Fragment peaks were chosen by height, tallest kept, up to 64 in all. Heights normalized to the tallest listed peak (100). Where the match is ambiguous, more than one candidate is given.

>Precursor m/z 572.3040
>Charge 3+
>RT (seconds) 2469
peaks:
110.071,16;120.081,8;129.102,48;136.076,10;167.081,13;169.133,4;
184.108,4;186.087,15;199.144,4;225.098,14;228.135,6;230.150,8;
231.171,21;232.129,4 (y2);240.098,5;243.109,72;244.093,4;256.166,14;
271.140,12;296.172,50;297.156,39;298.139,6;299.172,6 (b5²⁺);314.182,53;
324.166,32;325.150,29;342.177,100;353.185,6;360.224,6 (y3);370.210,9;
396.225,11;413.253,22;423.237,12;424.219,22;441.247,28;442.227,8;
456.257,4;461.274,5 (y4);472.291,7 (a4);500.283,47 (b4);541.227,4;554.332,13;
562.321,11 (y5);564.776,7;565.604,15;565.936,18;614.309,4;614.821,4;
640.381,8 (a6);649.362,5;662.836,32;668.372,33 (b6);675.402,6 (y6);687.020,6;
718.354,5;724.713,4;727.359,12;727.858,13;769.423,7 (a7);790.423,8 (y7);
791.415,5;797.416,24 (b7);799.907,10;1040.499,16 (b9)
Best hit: RETLPAEQDLTTKNV, 99%
PTMs: none; Formula: C72H123N21O27; Mass error: +0.3 ppm; Share of listed intensity explained: 18%; Cleavages seen: 10 of 14; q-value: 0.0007

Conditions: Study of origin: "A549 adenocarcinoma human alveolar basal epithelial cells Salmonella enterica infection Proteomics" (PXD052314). Species in the dataset: Escherichia coli and Homo sapiens. Experimental condition: strain: A549; material: cells. The analysis was done without digesting the sample with a protease. The spectra come from Orbitrap Exploris 480, and fragmentation was by HCD.